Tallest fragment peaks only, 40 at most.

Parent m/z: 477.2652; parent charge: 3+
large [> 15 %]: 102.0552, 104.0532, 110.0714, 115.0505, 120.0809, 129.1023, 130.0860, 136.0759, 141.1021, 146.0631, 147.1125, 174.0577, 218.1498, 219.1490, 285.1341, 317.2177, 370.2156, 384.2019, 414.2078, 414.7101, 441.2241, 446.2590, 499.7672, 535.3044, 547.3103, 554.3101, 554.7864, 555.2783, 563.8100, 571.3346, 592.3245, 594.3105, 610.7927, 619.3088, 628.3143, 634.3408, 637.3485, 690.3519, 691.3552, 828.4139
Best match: VFHGLK(+114.04)STEVAK
Match confidence: 0.99
Backbone bonds with an ion: 10 of 11
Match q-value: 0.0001
Protein: Plastin-2 (Lcp1, Q61233)
Residues whose order the peaks leave open: V1-F2
Labelled peaks: 634.3408 [y6], 110.0714 [imm H], 129.1023 [y1-H2O], 120.0809 [imm F], 147.1125 [y1], 218.1498 [y2], 219.1490 [a2], 592.3245 [y10(2+)], 102.0552 [imm E], 130.0860 [y1-NH3], 547.3103 [y5], 384.2019 [b3], 554.3101 [b5], 317.2177 [y3], 446.2590 [y4], 441.2241 [b4]

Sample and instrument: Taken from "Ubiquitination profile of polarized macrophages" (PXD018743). The specimen is from Mus musculus. Sample conditions: material: macrophages; treatment: interleukin-4; extract: K-ε-GG ubiquitin remnant peptide enrichment. Proteins were cut into peptides with trypsin. Setup: Q Exactive, HCD.